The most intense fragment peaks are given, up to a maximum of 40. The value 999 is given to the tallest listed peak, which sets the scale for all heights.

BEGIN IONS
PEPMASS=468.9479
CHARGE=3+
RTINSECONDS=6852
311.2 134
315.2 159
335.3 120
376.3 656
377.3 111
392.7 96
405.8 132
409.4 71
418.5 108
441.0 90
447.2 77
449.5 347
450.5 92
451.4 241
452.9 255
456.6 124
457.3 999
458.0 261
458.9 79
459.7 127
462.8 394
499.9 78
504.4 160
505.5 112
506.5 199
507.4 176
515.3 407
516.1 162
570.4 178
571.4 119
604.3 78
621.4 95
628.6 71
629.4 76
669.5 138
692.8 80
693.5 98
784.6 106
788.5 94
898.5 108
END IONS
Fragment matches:
376.3,y1 +K(+229.16)
507.4,y2 +M
621.4,y3 +N
311.2,y3²⁺
418.5,y5²⁺ +VD
570.4,b3 +(+229.16)-ILN
669.5,b4 +V
335.3,b4²⁺
784.6,b5 +D
392.7,b5²⁺
898.5,b6 +N
449.5,b6²⁺
515.3,b7²⁺ +M
604.3,y3-NH3
409.4,y5-H2O²⁺
441.0,b6-H2O²⁺
506.5,b7-H2O²⁺
315.2,a1
377.3,y1 13C
Match: (+229.16)-ILNVDNMK(+229.16)
Confidence: 99%
PTMs: a TMT 6/10/11-plex tag on the N-terminus and a TMT 6/10/11-plex tag on K8
Calculated monoisotopic mass: 1403.8212 Da
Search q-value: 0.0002
Protein match: TBC1 domain family member 15 (TBC1D15, Q8TC07)
Observed mass: 1403.822 Da

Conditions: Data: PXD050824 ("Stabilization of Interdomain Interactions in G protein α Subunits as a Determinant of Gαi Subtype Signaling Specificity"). In terms of species, the sample is from Homo sapiens. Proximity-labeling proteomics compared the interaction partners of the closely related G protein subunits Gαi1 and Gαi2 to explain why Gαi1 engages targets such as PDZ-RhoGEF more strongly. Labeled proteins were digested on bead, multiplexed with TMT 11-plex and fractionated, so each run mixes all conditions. The proteins underwent trypsin digestion. Instrument used: Orbitrap Fusion. Fragmentation used: CID. Low-resolution MS/MS; allow 0.5 m/z on fragment masses.